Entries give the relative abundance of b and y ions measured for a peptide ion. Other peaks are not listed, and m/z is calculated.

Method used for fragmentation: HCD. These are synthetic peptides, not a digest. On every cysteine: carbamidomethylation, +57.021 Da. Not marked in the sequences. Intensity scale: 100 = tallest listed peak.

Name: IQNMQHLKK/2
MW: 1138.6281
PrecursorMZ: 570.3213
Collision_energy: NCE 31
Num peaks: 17
147.113 24 y1+
242.150 49 b2+
275.208 19 y2+
356.193 15 b3+
388.292 9 y3+
449.750 8 y7++
487.233 2 b4+
497.269 2 b8++
513.779 36 y8++
525.351 12 y4+
653.409 10 y5+
752.351 18 b6+
784.450 14 y6+
865.435 17 b7+
898.493 100 y7+
993.530 9 b8+
1026.551 12 y8+

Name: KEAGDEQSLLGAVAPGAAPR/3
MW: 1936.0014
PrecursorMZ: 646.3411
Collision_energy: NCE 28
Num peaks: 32
175.119 1 y1+
258.145 2 b2+
272.172 2 y2+
284.664 46 y6++
320.182 11 y7++
329.182 1 b3+
343.209 2 y3+
386.203 1 b4+
414.246 2 y4+
423.185 1 b8++
471.267 10 y5+
479.727 2 b9++
490.288 1 y11++
536.269 3 b10++
564.780 5 b11++
568.320 100 y6+
600.299 9 b12++
639.357 39 y7+
649.833 3 b13++
685.352 1 b14++
738.426 15 y8+
758.332 2 b7+
809.463 4 y9+
845.364 3 b8+
866.484 22 y10+
958.448 6 b9+
979.568 3 y11+
1071.532 4 b10+
1128.553 2 b11+
1199.590 7 b12+
1298.659 2 b13+
1369.696 3 b14+

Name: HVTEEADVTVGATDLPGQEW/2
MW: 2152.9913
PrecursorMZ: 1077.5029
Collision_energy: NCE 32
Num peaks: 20
205.097 5 y1+
237.135 11 b2+
334.140 3 y2+
338.182 3 b3+
467.225 5 b4+
519.220 1 y4+
569.772 3 b11++
596.267 7 b5+
616.273 100 y5+
667.305 9 b6+
729.357 9 y6+
782.332 23 b7+
881.400 25 b8+
982.448 15 b9+
1081.516 13 b10+
1138.537 4 b11+
1209.575 6 b12+
1310.622 3 b13+
1425.649 10 b14+
1538.733 16 b15+

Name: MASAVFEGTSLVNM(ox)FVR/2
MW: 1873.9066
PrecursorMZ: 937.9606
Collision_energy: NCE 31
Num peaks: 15
175.119 35 y1+
203.085 19 b2+
290.117 20 b3+
361.154 55 b4+
421.256 16 y3+
460.222 20 b5+
682.334 30 y5+
781.403 22 y6+
894.487 17 y7+
981.519 33 y8+
1082.566 22 y9+
1139.588 95 y10+
1268.630 62 y11+
1415.699 100 y12+
1514.767 14 y13+

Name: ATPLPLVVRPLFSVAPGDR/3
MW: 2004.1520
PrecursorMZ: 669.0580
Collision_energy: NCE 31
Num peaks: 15
173.092 5 b2+
175.119 3 y1+
222.614 1 y4++
270.145 3 b3+
383.229 2 b4+
444.220 4 y4+
515.257 2 y5+
607.836 2 y11++
657.370 5 y12++
706.904 10 y13++
763.446 6 y14++
811.972 100 y15++
868.515 3 y16++
917.041 25 y17++
1058.563 2 y10+

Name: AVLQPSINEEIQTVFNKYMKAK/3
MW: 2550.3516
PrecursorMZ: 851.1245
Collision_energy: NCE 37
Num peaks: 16
147.113 28 y1+
171.113 100 b2+
218.150 19 y2+
284.197 45 b3+
346.245 19 y3+
477.285 15 y4+
640.349 22 y5+
768.444 12 y6+
882.487 22 y7+
921.975 11 y15++
1029.555 35 y8+
1070.559 20 y18++
1229.671 20 y10+
1357.730 24 y11+
1470.814 11 y12+
1599.856 9 y13+

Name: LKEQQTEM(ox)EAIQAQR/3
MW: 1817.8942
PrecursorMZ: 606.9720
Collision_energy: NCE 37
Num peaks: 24
175.119 23 y1+
242.186 13 b2+
251.640 1 y4++
303.178 10 y2+
308.182 1 y5++
364.701 1 b6++
371.229 8 b3+
374.215 46 y3+
429.222 3 b7++
481.740 1 y8++
499.287 6 b4+
502.273 99 y4+
502.740 3 b8++
567.261 3 b9++
615.357 100 y5+
627.346 7 b5+
686.394 49 y6+
728.394 4 b6+
815.437 34 y7+
857.436 10 b7+
962.472 7 y8+
1004.472 4 b8+
1133.514 4 b9+
1204.551 4 b10+

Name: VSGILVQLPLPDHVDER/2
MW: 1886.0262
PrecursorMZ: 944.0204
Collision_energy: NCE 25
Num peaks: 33
175.119 3 y1+
244.129 2 b3+
304.162 15 y2+
357.213 6 b4+
419.188 3 y3+
470.297 18 b5+
518.257 2 y4+
539.270 1 y9++
569.366 11 b6+
595.812 1 y10++
655.316 7 y5+
659.841 2 y11++
697.424 16 b7+
709.375 6 y12++
765.917 8 y13++
770.343 1 y6+
810.508 29 b8+
822.459 2 y14++
850.970 4 y15++
867.396 19 y7+
894.486 2 y16++
907.561 2 b9+
980.480 3 y8+
1020.645 5 b10+
1077.532 100 y9+
1190.616 21 y10+
1318.675 21 y11+
1369.784 1 b13+
1417.743 10 y12+
1468.852 1 b14+
1530.828 5 y13+
1583.879 7 b15+
1712.922 1 b16+

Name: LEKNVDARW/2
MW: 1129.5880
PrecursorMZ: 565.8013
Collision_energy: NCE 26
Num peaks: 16
205.097 13 y1+
243.134 14 b2+
371.229 5 b3+
432.235 44 y3+
444.738 100 y7++
463.756 21 b8++
485.272 10 b4+
509.259 23 y8++
547.262 22 y4+
584.340 8 b5+
646.331 18 y5+
699.367 24 b6+
760.374 57 y6+
888.469 28 y7+
926.505 8 b8+
1017.511 4 y8+

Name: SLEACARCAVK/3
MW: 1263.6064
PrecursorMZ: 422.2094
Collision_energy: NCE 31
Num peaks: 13
147.113 37 y1+
201.123 21 b2+
246.181 8 y2+
352.697 1 y6++
432.713 14 y7++
468.231 46 y8++
477.249 3 y4+
532.752 100 y9++
589.294 9 y10++
633.350 4 y5+
704.387 10 y6+
864.418 12 y7+
935.455 5 y8+

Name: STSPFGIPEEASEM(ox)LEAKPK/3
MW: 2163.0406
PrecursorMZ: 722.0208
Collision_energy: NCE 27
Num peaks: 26
147.113 3 y1+
189.087 12 b2+
244.166 12 y2+
276.119 2 b3+
372.261 1 y3+
416.733 2 y7++
443.298 3 y4+
520.240 2 b5+
524.771 2 y9++
560.289 3 y10++
572.340 4 y5+
577.262 1 b6+
624.811 2 y11++
685.424 3 y6+
690.346 4 b7+
737.858 100 y13++
794.400 10 y14++
822.911 39 y15++
832.460 2 y7+
896.445 27 y16++
944.972 58 y17++
961.502 2 y8+
988.488 23 y18++
1048.534 2 y9+
1119.571 2 y10+
1474.709 13 y13+

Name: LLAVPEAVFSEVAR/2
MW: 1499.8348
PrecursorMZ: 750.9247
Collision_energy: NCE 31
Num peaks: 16
175.119 8 y1+
227.175 38 b2+
298.213 70 b3+
345.224 2 y3+
397.281 8 b4+
474.267 2 y4+
552.788 25 y10++
561.299 4 y5+
602.322 4 y11++
708.367 7 y6+
807.436 6 y7+
878.473 8 y8+
1007.516 5 y9+
1104.568 100 y10+
1203.637 4 y11+
1274.674 8 y12+